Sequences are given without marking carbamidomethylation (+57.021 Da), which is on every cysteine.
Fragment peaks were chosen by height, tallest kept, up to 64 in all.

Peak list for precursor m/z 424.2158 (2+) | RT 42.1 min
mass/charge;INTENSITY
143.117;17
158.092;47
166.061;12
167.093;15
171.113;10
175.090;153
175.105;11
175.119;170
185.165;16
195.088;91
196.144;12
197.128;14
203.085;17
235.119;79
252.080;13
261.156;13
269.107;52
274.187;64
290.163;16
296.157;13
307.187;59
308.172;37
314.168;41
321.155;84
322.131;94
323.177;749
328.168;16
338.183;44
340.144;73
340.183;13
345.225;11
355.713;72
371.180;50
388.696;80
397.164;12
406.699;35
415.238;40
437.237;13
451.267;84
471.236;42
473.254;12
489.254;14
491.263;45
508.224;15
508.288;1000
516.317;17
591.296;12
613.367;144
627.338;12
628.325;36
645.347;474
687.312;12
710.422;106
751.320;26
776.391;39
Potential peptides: {"AMHGLYR": 0.99}
Calculated monoisotopic mass: 846.4170 Da
Share of listed intensity explained: 78%
Backbone bonds with an ion: 6 of 6
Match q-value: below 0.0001
Protein match: Large ribosomal subunit protein uL6 (rplF, Q6MJ27)
Protein positions: 64-70
Measured neutral mass: 846.417 Da
Order not fixed by the main ion series: none
Explained peaks: 175.12 -> y1; 338.18 -> y2; 451.27 -> y3; 508.29 -> y4; 645.35 -> y5; 323.18 -> y5^2+; 776.39 -> y6; 388.70 -> y6^2+; 203.09 -> b2; 340.14 -> b3; 397.16 -> b4; 158.09 -> y1-NH3; 321.16 -> y2-NH3; 491.26 -> y4-NH3; 628.33 -> y5-NH3; 322.13 -> b3-H2O; 175.09 -> a2; 143.12 -> GL-CO internal; 167.09 -> HG-CO internal; 171.11 -> GL internal; 195.09 -> HG internal; 269.11 -> MH internal; 308.17 -> HGL internal; 471.24 -> HGLY internal

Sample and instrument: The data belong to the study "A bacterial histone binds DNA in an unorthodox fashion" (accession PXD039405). Recorded for this sample: organism: Bdellovibrio bacteriovorus; material: cells; extract: whole cell extract; method: Q Exactive, HCD, 120 min gradient. Proteolysis: trypsin. Fragmented by HCD.